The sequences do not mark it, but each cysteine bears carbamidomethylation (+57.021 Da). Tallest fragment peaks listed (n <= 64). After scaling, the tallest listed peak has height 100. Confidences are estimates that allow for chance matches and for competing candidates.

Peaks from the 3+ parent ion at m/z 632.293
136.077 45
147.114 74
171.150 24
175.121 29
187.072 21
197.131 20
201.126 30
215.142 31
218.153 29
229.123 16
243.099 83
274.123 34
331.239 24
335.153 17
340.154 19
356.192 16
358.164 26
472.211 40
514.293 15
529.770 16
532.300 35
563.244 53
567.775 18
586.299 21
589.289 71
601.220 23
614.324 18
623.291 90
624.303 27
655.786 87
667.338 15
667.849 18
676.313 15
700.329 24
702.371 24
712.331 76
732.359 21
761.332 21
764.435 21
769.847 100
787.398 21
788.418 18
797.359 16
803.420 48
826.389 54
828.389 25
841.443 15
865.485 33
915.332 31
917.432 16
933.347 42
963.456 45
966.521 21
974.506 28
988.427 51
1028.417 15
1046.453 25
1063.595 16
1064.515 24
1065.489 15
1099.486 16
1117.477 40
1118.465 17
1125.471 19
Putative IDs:
  (carb)-AELDIGQHCQVEHCR	0.85
  other	0.15
Modified residues: carbamylation on the N-terminus
Theoretical neutral mass: 1893.8210 Da
Explained intensity: 33%
Backbone bonds with an ion: 11 of 14
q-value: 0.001
Organism: Homo sapiens
Precursor neutral mass: 1893.857 Da
Order not shown by the fragments: A1-E2, G6-Q7, V11-E12
Assignments:
175.121	y1
335.153	y2
700.329	y5
828.389	y6
988.427	y7
1125.471	y8
563.244	y8(2+)
655.786	y10(2+)
769.847	y12(2+)
826.389	y13(2+)
472.211	b4
712.331	b12(2+)
761.332	y12-17(2+)
624.303	b6-18
340.154	internal ELD-18
358.164	internal ELD

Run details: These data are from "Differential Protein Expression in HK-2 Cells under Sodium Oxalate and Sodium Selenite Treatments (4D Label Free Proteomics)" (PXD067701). Sample organism: Homo sapiens. Recorded for this sample: strain: HK-2; material: cells. Peptides were generated by digestion with trypsin. Tandem mass spectra were obtained on Q Exactive by means of HCD fragmentation.